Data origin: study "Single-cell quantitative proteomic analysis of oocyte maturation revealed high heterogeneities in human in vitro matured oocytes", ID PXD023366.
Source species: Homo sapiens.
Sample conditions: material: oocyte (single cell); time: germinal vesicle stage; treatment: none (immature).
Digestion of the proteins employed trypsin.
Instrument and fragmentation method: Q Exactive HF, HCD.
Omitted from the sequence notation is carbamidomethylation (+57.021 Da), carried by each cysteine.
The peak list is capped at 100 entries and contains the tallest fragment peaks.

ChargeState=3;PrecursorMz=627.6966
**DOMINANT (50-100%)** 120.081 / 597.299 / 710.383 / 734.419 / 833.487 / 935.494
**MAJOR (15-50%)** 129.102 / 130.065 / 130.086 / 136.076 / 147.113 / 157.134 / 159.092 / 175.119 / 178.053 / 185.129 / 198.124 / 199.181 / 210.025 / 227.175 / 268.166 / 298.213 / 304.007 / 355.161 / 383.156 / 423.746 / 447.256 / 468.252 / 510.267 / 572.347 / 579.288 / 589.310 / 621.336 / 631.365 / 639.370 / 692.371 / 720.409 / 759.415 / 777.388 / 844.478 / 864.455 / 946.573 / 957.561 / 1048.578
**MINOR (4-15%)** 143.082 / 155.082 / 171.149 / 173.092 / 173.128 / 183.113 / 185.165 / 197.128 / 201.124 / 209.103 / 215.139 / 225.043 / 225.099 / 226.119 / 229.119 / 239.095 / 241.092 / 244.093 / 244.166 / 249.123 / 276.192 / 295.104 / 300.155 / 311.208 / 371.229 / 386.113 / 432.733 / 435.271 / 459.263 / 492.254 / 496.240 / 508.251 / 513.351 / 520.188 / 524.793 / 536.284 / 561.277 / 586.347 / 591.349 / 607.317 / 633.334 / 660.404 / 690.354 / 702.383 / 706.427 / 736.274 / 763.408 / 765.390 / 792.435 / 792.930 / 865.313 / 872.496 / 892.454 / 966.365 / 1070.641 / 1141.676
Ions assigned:
175.119,y1 +R
510.267,y4 +SFT
597.299,y5 +S
710.383,y6 +I
864.455,y8 +T[Dehydrated]A
432.733,y8++
935.494,y9 +A
468.252,y9++
1048.578,y10 +L
524.793,y10++
792.435,y15++
227.175,b2 +IL
298.213,b3 +A
435.271,b4 +H
621.336,b6 +GE
734.419,b7 +L
833.487,b8 +V
946.573,b9 +L
586.347,b12++ +AT[Dehydrated]A
492.254,y4-H2O
579.288,y5-H2O
692.371,y6-H2O
763.408,y7-H2O
199.181,a2
706.427,a7
155.082,internal-AT[Dehydrated]
157.134,internal-LA-CO
173.128,internal-IS-CO
183.113,internal-IS-H2O
185.129,internal-LA
201.124,internal-IS
209.103,internal-AH
226.119,internal-AT[Dehydrated]A
249.123,internal-FT
268.166,internal-LAT[Dehydrated]
300.155,internal-GEL
120.081,immonium F
792.930,y15++ isotope
ID: ILAHGELVLAT[Dehydrated]AISSFTR [more likely than not, 70%]
Precursor neutral mass: 1880.068 Da